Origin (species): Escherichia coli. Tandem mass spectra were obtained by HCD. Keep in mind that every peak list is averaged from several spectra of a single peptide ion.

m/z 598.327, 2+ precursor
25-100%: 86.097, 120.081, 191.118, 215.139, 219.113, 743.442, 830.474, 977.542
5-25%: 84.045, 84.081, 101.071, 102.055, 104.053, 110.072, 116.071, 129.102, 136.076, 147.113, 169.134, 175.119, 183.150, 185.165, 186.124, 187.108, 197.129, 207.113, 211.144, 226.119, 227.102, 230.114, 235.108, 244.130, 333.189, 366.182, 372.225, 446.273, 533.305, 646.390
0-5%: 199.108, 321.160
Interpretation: AFFSPLSITGR
P(correct): 0.99
Explained intensity: 80%
Backbone bonds with an ion: 8 of 10
Stretches of unproven order: A1-F2, T9-G10
Ion assignments: y1+ at 175.12, y3+ at 333.19, y4+ at 446.27, y5+ at 533.31, y6+ at 646.39, y7+ at 743.44, y7++ at 372.23, y8+ at 830.47, y9+ at 977.54, b2+ at 219.11, b3+ at 366.18, a2+ at 191.12, int PL-CO at 183.15, int IT-H2O at 197.13, int FS-CO at 207.11, int PL at 211.14, int IT at 215.14, int FS at 235.11, imm L/I at 86.10, imm F at 120.08